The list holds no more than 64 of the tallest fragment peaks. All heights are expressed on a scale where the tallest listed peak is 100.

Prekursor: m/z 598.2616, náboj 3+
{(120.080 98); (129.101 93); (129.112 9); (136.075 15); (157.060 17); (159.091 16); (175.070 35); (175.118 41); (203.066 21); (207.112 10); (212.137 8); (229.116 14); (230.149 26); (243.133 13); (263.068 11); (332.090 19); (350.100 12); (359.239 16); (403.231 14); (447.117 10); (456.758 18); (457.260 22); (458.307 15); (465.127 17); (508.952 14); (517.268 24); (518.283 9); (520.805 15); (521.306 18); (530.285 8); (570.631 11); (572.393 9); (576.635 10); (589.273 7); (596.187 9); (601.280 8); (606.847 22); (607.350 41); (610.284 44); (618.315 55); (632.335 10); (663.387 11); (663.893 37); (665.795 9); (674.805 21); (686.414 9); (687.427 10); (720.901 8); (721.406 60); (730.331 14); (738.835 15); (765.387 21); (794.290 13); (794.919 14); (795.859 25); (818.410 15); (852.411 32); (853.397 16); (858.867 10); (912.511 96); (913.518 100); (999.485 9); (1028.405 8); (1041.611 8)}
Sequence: SDNQEPTFSFTNVER + a sodium ion in place of a proton (+21.982 Da) (site open)
Certainty: 90%
Protein: Vitellogenin-6 (vit-6, P18948); Position in protein: 172-186
Interpreted peaks: 175.118 -> y1+; 403.231 -> y3+; 517.268 -> y4+; 618.315 -> y5+; 765.387 -> y6+; 852.411 -> y7+; 999.485 -> y8+; 674.805 -> y11++; 738.835 -> y12++; 795.859 -> y13++; 203.066 -> b2+; 596.187 -> b5+; 794.290 -> b7+; 1028.405 -> b9+; 601.280 -> y5-NH3+; 665.795 -> y11-H2O++; 730.331 -> y12-NH3++; 175.070 -> a2+; 120.080 -> imm. F; 129.112 -> imm. R

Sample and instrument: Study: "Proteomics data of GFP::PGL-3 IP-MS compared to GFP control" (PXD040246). Species: Caenorhabditis elegans. The sample: material: embryos; treatment: heat stress (26 °C); extract: GFP-Trap immunoprecipitation. The proteins underwent trypsin digestion. Spectra from Orbitrap Exploris 480, fragmentation method HCD.